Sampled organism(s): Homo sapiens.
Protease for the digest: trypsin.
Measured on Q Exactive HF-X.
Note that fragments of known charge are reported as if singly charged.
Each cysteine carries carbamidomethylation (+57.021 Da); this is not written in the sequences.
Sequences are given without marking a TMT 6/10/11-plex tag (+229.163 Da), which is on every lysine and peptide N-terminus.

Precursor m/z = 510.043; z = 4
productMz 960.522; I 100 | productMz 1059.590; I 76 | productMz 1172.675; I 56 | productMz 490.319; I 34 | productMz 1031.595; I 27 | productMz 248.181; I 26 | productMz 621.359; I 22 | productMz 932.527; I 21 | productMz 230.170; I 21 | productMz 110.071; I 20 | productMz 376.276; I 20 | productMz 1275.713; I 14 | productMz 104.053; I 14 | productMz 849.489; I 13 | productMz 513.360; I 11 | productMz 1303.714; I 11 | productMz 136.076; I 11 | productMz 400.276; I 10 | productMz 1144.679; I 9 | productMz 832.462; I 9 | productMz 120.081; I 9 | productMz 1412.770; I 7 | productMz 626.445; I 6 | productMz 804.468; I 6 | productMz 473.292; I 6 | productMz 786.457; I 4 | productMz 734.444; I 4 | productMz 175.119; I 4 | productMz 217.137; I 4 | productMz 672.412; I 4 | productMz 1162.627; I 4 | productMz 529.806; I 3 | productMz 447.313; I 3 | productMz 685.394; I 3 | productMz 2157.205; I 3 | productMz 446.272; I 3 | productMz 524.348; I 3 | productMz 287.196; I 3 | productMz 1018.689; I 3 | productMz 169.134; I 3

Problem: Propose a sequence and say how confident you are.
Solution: RGQNFQVLMIMNK
Confidence: 99%

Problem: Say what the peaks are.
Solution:
104.053  imm. M
120.081  imm. F
230.170  tag ion
376.276  y1
473.292  y2-NH3
490.319  y2
621.359  y3
685.394  b4
734.444  y4
804.468  a5
832.462  b5
932.527  a6
960.522  b6
1031.595  a7
1059.590  b7
1144.679  a8
1172.675  b8
1275.713  a9
1303.714  b9

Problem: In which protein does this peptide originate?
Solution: Protein-glutamine gamma-glutamyltransferase E (TGM3, Q08188), residues 34 to 46.

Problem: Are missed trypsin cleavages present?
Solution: 1, after R1.

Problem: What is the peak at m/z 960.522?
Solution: What appears at m/z 960.522 is b6, namely the first 6 residues (RGQNFQ), charge 1+.

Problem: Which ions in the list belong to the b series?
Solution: b4, b5, b6, b7, b8 and b9.